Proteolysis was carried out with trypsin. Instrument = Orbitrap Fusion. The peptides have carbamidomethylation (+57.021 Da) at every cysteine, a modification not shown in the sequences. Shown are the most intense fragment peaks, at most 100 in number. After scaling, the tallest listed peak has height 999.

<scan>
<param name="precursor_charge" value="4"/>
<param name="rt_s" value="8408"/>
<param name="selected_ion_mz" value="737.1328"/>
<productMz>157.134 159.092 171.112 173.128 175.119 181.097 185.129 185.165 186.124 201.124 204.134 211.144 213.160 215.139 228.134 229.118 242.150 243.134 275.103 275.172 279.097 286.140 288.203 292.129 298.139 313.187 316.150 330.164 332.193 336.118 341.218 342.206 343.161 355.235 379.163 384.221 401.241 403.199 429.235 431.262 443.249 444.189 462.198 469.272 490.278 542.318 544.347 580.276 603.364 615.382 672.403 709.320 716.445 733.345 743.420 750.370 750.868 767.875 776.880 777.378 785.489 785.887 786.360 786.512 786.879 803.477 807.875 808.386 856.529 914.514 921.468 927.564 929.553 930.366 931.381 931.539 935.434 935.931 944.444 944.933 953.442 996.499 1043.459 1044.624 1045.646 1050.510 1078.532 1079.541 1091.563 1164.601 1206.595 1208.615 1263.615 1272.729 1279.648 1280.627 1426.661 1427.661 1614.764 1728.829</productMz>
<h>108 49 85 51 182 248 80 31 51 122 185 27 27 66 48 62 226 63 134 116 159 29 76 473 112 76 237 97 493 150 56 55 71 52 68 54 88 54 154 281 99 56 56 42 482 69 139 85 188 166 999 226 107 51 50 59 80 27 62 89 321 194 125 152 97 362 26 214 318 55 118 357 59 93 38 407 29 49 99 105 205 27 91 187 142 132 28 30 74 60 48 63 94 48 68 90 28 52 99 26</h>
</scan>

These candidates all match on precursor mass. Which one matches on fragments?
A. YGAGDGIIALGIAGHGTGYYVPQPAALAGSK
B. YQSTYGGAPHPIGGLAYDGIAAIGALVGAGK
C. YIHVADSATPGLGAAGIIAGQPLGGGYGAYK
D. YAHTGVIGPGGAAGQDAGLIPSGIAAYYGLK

Option B: YQSTYGGAPHPIGGLAYDGIAAIGALVGAGK. For the b and y ions, the match counts are 1 for A, 15 for B, 0 for C and 0 for D.

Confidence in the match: 0.99
Assignments: y2-H2O (186.124), y2 (204.134), internal IGG (228.134), internal GLA (242.150), b2-NH3 (275.103), y3 (275.172), internal DGI (286.140), b2 (292.129), internal GIAA (313.187), y4 (332.193), internal YDG (336.118), internal IGGL (341.218), internal IGAL (355.235), b3 (379.163), y5 (431.262), b4-H2O (462.198), y6 (544.347), y7 (615.382), y8 (672.403), b15^2 (750.370), b15^2+i (750.868), b16-H2O^2 (776.880), b16-NH3^2 (777.378), y9 (785.489), b16^2 (785.887), y10 (856.529), y11 (927.564), b19-H2O^2 (944.444), b19-NH3^2 (944.933), b19^2 (953.442)